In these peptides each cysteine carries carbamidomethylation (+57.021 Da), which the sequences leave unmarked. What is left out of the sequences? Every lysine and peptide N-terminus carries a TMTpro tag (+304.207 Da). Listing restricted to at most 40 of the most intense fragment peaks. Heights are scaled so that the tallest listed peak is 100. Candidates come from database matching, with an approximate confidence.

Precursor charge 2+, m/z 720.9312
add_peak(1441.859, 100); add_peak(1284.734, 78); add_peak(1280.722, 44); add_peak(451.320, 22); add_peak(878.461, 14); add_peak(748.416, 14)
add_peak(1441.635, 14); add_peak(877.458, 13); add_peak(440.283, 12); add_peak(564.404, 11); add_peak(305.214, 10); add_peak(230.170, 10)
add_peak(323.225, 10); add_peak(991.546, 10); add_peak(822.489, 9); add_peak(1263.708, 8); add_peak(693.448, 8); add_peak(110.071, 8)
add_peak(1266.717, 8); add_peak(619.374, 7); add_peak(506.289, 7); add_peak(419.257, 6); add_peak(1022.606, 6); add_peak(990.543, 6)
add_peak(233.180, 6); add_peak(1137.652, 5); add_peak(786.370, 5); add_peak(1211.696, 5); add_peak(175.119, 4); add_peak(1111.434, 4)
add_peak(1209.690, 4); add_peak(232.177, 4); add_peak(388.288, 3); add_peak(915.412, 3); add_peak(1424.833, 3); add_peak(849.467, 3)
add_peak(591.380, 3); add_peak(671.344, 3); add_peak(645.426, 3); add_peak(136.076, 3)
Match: NVTEELK (prob. 95%)
Formula: C51[13C]14H111N11[15N]4O20 | Error: -0.2 ppm | Cleavages seen: 5 of 6 | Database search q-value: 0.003 | Source protein: Ceramide transfer protein (Cert1, D4ACN6) | Location: 420-426 | Observed mass: 1439.848 Da | Residues whose order the peaks leave open: V2-T3
Labelled peaks:
451.320,y1
748.416,b4
877.458,b5
564.404,y2
305.214,tag ion
822.489,y4
693.448,y3
619.374,b3
419.257,b1
1022.606,y6
990.543,b6
849.467,a5
591.380,a3

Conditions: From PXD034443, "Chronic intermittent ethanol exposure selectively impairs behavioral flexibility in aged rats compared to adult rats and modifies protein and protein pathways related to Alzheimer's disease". Sampled organism(s): Rattus norvegicus. Recorded for this sample: material: hippocampus; time: aged (70 weeks old at start); tmt mix: ethanol gavage and water gavage rats; fraction: 22. The proteins were cleaved with trypsin. Acquired on Q Exactive HF.